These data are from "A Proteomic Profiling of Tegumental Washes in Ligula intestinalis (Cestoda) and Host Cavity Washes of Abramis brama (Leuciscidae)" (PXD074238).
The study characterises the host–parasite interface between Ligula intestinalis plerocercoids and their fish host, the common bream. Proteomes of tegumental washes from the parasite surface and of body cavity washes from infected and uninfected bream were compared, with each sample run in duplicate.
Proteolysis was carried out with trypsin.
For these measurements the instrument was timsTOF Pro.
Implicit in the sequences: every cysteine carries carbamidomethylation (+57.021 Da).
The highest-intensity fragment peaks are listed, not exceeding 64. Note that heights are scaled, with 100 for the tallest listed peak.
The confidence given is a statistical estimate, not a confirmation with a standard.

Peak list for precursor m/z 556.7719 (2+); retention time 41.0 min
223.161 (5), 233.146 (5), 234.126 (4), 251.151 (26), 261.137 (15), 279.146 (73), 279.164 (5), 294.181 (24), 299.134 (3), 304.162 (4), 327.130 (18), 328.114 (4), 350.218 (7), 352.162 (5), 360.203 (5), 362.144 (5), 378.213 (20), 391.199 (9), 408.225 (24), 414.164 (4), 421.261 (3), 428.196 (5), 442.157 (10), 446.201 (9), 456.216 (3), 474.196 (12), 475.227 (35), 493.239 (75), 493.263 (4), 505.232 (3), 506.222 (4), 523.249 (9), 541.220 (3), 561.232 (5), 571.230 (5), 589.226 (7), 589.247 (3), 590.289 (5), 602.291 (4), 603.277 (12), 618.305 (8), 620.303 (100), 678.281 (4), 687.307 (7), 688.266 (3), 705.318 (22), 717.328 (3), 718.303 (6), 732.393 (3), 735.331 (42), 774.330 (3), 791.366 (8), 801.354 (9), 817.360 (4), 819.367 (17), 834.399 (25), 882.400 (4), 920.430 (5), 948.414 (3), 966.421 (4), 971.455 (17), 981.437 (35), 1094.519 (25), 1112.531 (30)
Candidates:
1. (fo)-LHVDPDNFK [strong, 90%]
Modifications: formylation on the N-terminus
Chemical formula: C50H73N13O16
Calculated mass: 1111.5298 Da
Explained intensity: 80%
Bonds covered: 8 of 8
Precursor neutral mass: 1111.529 Da
Fragment ions: 251.151: a2+, 261.137: b2-H2O+, 279.146: b2+, 294.181: y2+, 327.130: internal PDN, 328.114: internal DPD, 350.218: a3+, 352.162: internal HVD, 360.203: b3-H2O+, 378.213: b3+, 391.199: y3-NH3+, 408.225: y3+, 442.157: internal DPDN, 474.196: internal PDNF, 475.227: b4-H2O+, 493.239: b4+, 506.222: y4-NH3+, 523.249: y4+, 590.289: b5+, 602.291: y5-H2O+, 603.277: y5-NH3+, 620.303: y5+, 687.307: b6-H2O+, 705.318: b6+, 717.328: y6-H2O+, 718.303: y6-NH3+, 735.331: y6+, 791.366: a7+, 801.354: b7-H2O+, 819.367: b7+, 834.399: y7+, 948.414: b8-H2O+, 966.421: b8+, 971.455: y8+, 1112.531: precursor+